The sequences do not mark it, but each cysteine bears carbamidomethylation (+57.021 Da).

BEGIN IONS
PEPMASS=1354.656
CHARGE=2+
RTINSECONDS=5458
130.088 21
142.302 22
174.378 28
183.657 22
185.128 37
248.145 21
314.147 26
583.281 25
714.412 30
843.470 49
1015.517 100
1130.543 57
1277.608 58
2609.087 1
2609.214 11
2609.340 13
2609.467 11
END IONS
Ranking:
* ALTEEGIMEVMNLFDGDENIQALR: 90%
Cleavages seen: 5 of 23
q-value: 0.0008
Source protein: Ascorbate-specific PTS system EIIA component (ulaC, A0A0B7GT00)
Position in protein: 111-134
Order taken from the database: A1-L2, T3-L13, G16-D17, E18-R24
Assignments: {"185.128": "b2", "843.470": "y7", "1015.517": "y9", "1130.543": "y10", "1277.608": "y11"}

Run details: Conditions of this sample: material: cell pellet. Proteolysis was carried out with trypsin. Measurements were performed with Q Exactive as the instrument.